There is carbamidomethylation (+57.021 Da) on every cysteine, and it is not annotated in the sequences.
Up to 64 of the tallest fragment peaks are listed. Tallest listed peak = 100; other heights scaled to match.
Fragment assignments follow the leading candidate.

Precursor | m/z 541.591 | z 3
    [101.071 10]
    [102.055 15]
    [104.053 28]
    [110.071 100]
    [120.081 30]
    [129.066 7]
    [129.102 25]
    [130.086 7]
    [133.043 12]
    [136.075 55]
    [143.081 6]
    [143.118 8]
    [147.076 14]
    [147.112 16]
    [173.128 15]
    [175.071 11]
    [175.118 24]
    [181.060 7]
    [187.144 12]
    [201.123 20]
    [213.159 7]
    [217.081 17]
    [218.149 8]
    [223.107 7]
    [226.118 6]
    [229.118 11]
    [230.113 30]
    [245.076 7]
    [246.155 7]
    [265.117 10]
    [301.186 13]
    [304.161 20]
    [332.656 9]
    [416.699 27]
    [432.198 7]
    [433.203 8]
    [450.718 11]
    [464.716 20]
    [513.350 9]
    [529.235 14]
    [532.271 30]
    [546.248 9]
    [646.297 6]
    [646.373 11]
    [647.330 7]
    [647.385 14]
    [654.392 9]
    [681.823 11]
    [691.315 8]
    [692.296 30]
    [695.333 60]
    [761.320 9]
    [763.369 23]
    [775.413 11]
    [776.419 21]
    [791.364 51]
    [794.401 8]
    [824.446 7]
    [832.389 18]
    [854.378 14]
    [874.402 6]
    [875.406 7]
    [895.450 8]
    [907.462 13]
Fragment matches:
110.071,imm H
695.333,y5
136.075,imm Y
791.364,b7
532.271,y4
692.296,b6
416.699,y6^2
175.118,y1
763.369,a7
201.123,int(VE-CO)
304.161,y2
464.716,b8^2
832.389,y6
217.081,int(DE-CO)
102.055,imm E
529.235,b5
229.118,int(VE)
101.071,a2
546.248,b9^2
433.203,y3
245.076,int(DE)
129.066,b2
Sequence: GARDEYVHYVEER
Probability: 99%
Alternative assignments: none found
Mods: none
Elemental formula: C70H103N21O24
Monoisotopic mass: 1621.7485 Da
Share of listed intensity explained: 54%
Protein match: Pyruvate kinase (LOC116300021, A0A6P8I9C5)
Precursor neutral mass: 1621.751 Da

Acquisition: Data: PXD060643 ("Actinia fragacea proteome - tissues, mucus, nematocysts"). The sample originates from Actinia fragacea. Recorded for this sample: material: nematocysts; extract: SDT buffer protein extract, trypsin digest. Digestion was done with trypsin. Acquisition was done on Q Exactive HF.